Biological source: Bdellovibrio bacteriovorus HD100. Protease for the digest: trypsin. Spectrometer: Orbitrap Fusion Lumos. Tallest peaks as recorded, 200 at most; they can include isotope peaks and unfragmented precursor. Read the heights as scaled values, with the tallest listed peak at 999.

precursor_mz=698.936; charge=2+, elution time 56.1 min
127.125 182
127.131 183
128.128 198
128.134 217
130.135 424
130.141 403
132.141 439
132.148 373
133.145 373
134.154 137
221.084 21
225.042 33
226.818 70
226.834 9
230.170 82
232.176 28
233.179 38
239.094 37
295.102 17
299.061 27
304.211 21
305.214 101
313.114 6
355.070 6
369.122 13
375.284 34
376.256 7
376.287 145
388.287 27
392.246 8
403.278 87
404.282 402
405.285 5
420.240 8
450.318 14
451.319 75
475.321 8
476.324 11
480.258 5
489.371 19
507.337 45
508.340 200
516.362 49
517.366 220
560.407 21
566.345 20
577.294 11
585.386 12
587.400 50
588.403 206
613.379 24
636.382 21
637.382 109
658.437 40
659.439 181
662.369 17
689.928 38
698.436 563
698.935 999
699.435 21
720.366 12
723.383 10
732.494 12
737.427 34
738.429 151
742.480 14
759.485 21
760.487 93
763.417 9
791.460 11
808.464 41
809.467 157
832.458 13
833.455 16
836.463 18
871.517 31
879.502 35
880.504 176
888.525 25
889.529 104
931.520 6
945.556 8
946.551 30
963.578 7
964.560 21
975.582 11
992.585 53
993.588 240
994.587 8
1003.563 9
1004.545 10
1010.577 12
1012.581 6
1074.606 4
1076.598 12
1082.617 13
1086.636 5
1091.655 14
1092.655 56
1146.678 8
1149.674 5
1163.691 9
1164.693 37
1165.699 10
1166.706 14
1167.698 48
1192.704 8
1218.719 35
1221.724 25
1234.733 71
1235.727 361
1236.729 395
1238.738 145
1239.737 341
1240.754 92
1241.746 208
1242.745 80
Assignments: reporter ion at 127.125 | reporter ion at 127.131 | reporter ion at 128.128 | reporter ion at 128.134 | reporter ion at 130.135 | reporter ion at 130.141 | reporter ion at 132.141 | reporter ion at 132.148 | reporter ion at 133.145 | reporter ion at 134.154 | cleaved tag at 305.214 | a1 at 376.287 | b1 at 404.282 | b1 isotope at 405.285 | y1 at 451.319 | a2 at 489.371 | y2 at 508.340 | b2 at 517.366 | a3 at 560.407 | b3 at 588.403 | y3 at 637.382 | b4 at 659.439 | p-H2O++ at 689.928 | p++ at 698.935 | p++ isotope at 699.435 | a5 at 732.494 | y4 at 738.429 | b5-H2O at 742.480 | b5 at 760.487 | y5-H2O at 791.460 | y5 at 809.467 | b6-H2O at 871.517 | y6 at 880.504 | b6 at 889.529 | b7 at 946.551 | y7-H2O at 975.582 | y7 at 993.588 | y7 isotope at 994.587
Potential peptides:
1. [TMTpro]-VLAATEGK[TMTpro], probability 99%
Chemical formula: C50[13C]14H111N11[15N]4O18; Calculated mass: 1395.8583 Da; Matched intensity: 64%; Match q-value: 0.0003; Taxon: Bdellovibrio bacteriovorus; Neutral mass: 1395.857 Da; Order not shown by the fragments: none